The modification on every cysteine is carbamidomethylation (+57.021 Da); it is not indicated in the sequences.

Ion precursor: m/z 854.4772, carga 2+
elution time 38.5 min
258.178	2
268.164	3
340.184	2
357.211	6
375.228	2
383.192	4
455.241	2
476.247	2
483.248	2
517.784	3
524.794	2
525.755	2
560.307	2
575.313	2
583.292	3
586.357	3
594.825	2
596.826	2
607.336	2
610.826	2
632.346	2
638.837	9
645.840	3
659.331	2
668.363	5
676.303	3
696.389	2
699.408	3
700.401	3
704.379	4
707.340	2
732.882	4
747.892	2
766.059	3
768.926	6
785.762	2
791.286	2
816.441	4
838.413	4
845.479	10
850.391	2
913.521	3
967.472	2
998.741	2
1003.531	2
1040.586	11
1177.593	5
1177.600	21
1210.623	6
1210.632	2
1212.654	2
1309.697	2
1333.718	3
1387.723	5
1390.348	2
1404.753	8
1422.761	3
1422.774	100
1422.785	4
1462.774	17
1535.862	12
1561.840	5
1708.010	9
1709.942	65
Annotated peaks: y13 (1422.774); b14 (1462.774); y14 (1535.862); y9 (1040.586); precursor-H2O++ (845.479); y13-H2O (1404.753); y3-H2O (357.211); b15 (1561.840); b7 (668.363); internal PIGD (383.192); b3-H2O (268.164); b13 (1333.718); y6 (699.408); y3 (375.228); b12++ (610.826); a3 (258.178); y11 (1212.654)
ID: ATIPIGDQGRNPIEVK - 0.99
Monoisotopic mass: 1706.9315 Da
Share of listed intensity explained: 46%
Backbone bonds with an ion: 9 of 15
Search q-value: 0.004
Measured neutral mass: 1706.940 Da
Cleavage: one end was not made by the enzyme

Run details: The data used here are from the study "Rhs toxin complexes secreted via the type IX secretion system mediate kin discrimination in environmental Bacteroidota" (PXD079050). Sample species: Chryseobacterium nematophagum. Sample conditions: material: culture supernatant (secreted proteins); time: overnight culture; extract: TCA precipitation. Peptides were generated by digestion with trypsin. Data were collected on timsTOF HT.